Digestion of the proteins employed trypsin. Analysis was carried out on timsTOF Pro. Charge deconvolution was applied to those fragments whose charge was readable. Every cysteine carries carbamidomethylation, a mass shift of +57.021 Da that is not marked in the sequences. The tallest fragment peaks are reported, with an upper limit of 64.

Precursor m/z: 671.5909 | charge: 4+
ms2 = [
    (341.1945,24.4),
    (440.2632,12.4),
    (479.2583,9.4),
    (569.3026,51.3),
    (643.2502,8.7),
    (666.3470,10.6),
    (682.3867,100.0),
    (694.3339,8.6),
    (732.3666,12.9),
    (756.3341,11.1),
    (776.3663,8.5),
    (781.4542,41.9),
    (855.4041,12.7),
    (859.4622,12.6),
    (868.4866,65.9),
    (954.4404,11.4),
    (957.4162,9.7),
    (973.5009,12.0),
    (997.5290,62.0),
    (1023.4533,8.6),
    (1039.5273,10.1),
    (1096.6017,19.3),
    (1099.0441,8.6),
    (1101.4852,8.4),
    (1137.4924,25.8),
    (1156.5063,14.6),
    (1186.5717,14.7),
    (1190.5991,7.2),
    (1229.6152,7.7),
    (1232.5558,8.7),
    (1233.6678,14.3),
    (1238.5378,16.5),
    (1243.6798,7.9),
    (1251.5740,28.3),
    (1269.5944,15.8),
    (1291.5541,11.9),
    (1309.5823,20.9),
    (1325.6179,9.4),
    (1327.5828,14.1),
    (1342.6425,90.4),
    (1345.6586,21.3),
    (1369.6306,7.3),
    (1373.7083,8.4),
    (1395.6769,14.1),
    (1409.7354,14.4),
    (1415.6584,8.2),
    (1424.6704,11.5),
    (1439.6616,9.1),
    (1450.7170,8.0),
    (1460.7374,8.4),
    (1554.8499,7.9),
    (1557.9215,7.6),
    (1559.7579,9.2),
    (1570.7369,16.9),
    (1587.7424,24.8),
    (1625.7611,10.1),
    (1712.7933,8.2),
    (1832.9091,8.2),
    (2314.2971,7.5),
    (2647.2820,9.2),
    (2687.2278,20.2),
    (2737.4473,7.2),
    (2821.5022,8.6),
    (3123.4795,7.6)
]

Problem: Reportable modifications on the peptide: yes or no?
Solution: Yes, the peptide carries oxidation on M10.

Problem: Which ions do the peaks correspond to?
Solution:
| m/z | ion |
|---|---|
| 341.1945 | y3 |
| 440.2632 | y4 |
| 569.3026 | y5 |
| 682.3867 | y6 |
| 781.4542 | y7 |
| 868.4866 | y8 |
| 997.5290 | y9 |
| 1096.6017 | y10 |
| 1554.8499 | y14 |
| 1099.0441 | y19^2+ |
| 1327.5828 | b12 |
| 1587.7424 | b14 |
| 1039.5273 | y18-18^2+ |
| 1309.5823 | b12-18 |
| 1559.7579 | a14 |
| 479.2583 | int. LEVH |

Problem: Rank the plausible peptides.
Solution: ATSNLTQEHM[+15.9949]PTLFVESVLEVHGK, probability 99%

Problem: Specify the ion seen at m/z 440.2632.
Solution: That's y4 at m/z 440.2632, in other words the last 4 residues (VHGK), charge 1+.